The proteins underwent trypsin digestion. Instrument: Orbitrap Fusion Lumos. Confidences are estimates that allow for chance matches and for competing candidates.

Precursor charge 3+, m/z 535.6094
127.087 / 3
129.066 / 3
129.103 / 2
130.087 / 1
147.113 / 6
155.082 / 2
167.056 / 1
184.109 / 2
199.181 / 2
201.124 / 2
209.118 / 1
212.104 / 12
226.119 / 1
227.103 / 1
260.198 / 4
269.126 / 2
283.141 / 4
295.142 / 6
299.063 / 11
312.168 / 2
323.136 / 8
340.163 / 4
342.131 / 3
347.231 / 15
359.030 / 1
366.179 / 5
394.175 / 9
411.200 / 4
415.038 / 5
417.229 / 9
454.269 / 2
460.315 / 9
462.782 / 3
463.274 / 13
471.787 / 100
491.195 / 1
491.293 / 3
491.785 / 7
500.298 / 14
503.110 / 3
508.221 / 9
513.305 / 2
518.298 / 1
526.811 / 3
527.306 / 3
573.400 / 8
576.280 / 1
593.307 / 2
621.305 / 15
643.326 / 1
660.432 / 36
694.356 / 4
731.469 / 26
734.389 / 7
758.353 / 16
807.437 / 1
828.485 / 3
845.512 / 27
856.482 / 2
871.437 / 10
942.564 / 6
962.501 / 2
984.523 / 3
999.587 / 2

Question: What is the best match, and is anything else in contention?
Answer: RIM[+15.9949]PEDIIINC[+57.0215]SK
Confidence in the match: almost certain

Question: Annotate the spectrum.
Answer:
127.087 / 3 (b2-NH3++)
129.066 / 3 (unknown)
129.103 / 2 (y1-H2O)
130.087 / 1 (y1-NH3)
147.113 / 6 (y1)
155.082 / 2 (unknown)
167.056 / 1 (unknown)
184.109 / 2 (unknown)
199.181 / 2 (unknown)
201.124 / 2 (unknown)
209.118 / 1 (b3++)
212.104 / 12 (unknown)
226.119 / 1 (unknown)
227.103 / 1 (unknown)
260.198 / 4 (unknown)
269.126 / 2 (unknown)
283.141 / 4 (unknown)
295.142 / 6 (unknown)
299.063 / 11 (unknown)
312.168 / 2 (unknown)
323.136 / 8 (unknown)
340.163 / 4 (unknown)
342.131 / 3 (unknown)
347.231 / 15 (unknown)
359.030 / 1 (unknown)
366.179 / 5 (unknown)
394.175 / 9 (y3)
411.200 / 4 (unknown)
415.038 / 5 (unknown)
417.229 / 9 (b3)
454.269 / 2 (unknown)
460.315 / 9 (unknown)
462.782 / 3 (unknown)
463.274 / 13 (unknown)
471.787 / 100 (unknown)
491.195 / 1 (y4-NH3)
491.293 / 3 (unknown)
491.785 / 7 (unknown)
500.298 / 14 (unknown)
503.110 / 3 (unknown)
508.221 / 9 (y4)
513.305 / 2 (unknown)
518.298 / 1 (unknown)
526.811 / 3 (unknown)
527.306 / 3 (unknown)
573.400 / 8 (unknown)
576.280 / 1 (unknown)
593.307 / 2 (unknown)
621.305 / 15 (y5)
643.326 / 1 (b5)
660.432 / 36 (unknown)
694.356 / 4 (b6-CH4SO)
731.469 / 26 (unknown)
734.389 / 7 (y6)
758.353 / 16 (b6)
807.437 / 1 (b7-CH4SO)
828.485 / 3 (unknown)
845.512 / 27 (unknown)
856.482 / 2 (unknown)
871.437 / 10 (b7)
942.564 / 6 (unknown)
962.501 / 2 (y8)
984.523 / 3 (b8)
999.587 / 2 (unknown)
Looks chimeric with: AGPNASIISLK (2+, m/z 535.81): b2 (129.066); b3 (226.119); y2 (260.198); b4 (340.163); y3 (347.231); b5 (411.200); y4 (460.315); y5 (573.400); y6 (660.432); y7 (731.469); y8 (845.512); y9 (942.564); y10 (999.587)